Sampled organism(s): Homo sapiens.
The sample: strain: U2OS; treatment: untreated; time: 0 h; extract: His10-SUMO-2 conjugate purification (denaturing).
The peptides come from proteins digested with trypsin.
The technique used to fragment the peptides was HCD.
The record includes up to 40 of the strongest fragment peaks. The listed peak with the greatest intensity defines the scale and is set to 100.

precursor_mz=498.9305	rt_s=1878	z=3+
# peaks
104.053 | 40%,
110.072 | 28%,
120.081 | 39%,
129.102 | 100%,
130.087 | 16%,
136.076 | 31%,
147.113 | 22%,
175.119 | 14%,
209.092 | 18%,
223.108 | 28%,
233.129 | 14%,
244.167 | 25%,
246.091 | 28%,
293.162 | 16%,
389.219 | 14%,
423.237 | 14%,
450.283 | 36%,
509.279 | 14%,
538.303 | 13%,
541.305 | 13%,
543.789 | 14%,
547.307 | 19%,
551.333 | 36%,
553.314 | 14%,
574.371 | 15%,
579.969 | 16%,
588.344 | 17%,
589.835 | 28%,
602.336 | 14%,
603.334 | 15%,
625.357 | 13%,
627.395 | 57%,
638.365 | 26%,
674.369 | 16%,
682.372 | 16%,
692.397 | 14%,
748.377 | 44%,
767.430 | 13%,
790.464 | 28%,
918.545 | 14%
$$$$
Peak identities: y1-H2O (129.102); y5 (627.395); immonium M (104.053); immonium Y (136.076); y6 (790.464); y9++ (589.835); b2 (246.091); y1 (147.113); y1-NH3 (130.087); y11++ (682.372); PYK internal (389.219); y7 (918.545); y10++ (625.357); y8++ (541.305)
Candidate sequences:
1. MNAPYKYPLNRK (90%)
Theoretical neutral mass: 1493.7813 Da
Bonds covered: 8 of 11
Precursor neutral mass: 1493.770 Da
Order taken from the database: P8-R11